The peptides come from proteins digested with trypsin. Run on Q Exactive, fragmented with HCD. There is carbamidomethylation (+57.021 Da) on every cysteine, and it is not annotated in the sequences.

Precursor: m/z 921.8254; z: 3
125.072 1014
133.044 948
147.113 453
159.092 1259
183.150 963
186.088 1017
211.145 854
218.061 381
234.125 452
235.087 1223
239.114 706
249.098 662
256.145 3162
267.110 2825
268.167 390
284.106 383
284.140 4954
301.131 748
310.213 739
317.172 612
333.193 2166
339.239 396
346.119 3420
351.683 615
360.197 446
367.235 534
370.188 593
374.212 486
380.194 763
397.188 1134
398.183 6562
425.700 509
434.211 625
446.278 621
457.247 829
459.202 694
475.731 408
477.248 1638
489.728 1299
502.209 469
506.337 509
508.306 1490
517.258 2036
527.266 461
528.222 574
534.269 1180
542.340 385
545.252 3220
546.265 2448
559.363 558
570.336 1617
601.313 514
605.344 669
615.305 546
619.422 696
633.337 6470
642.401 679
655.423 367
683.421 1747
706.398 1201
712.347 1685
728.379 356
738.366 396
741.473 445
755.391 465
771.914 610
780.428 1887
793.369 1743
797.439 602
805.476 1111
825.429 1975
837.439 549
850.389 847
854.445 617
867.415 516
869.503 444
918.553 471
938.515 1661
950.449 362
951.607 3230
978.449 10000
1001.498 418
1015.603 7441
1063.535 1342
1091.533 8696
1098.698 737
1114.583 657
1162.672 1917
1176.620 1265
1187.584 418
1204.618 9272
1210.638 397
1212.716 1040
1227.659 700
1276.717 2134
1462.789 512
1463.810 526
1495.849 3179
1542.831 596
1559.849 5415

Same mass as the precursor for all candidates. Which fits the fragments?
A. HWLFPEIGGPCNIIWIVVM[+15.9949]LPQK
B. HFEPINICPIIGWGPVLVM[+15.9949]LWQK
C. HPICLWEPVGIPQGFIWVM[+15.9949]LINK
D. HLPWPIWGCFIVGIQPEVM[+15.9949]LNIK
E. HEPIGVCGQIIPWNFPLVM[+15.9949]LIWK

Selected: E, HEPIGVCGQIIPWNFPLVM[+15.9949]LIWK. Match counts for b and y ions: 1 for A, 4 for B, 2 for C, 1 for D and 27 for E.

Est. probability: 99%
Explained peaks: {"133.044": "immonium C(cam)", "147.113": "y1", "159.092": "immonium W", "183.150": "PI-CO internal", "186.088": "GQ internal", "211.145": "PI internal", "218.061": "CG internal", "239.114": "a2", "249.098": "b2-H2O", "256.145": "PW-CO internal", "267.110": "b2", "268.167": "PIG internal", "284.140": "PW internal", "301.131": "WN internal", "310.213": "PLV internal", "317.172": "b6++", "333.193": "y2", "346.119": "CGQ internal", "360.197": "LVM[+15.9949] internal", "367.235": "PIGV internal", "374.212": "M[+15.9949]LI internal", "397.188": "b7++", "398.183": "PWN internal", "425.700": "b8++", "446.278": "y3", "457.247": "PLVM[+15.9949] internal", "459.202": "CGQI internal", "477.248": "b4", "489.728": "b9++", "508.306": "y8++", "527.266": "PIGVC internal", "534.269": "b5", "542.340": "y4-NH3", "545.252": "PWNF internal", "546.265": "b10++", "559.363": "y4", "570.336": "PLVM[+15.9949]L internal", "605.344": "a6", "633.337": "b6", "642.401": "y5-CH4SO", "683.421": "PLVM[+15.9949]LI internal", "706.398": "y5", "741.473": "y6-CH4SO", "755.391": "PWNFPL internal", "771.914": "y12-NH3++", "780.428": "y12++", "793.369": "b7", "850.389": "b8", "918.553": "y7", "950.449": "a9", "951.607": "y8-CH4SO", "978.449": "b9", "1015.603": "y8", "1063.535": "a10", "1091.533": "b10", "1162.672": "y9", "1176.620": "a11", "1187.584": "b11-NH3", "1204.618": "b11", "1212.716": "y10-CH4SO", "1276.717": "y10", "1462.789": "y11", "1495.849": "y12-CH4SO", "1542.831": "y12-NH3", "1559.849": "y12"}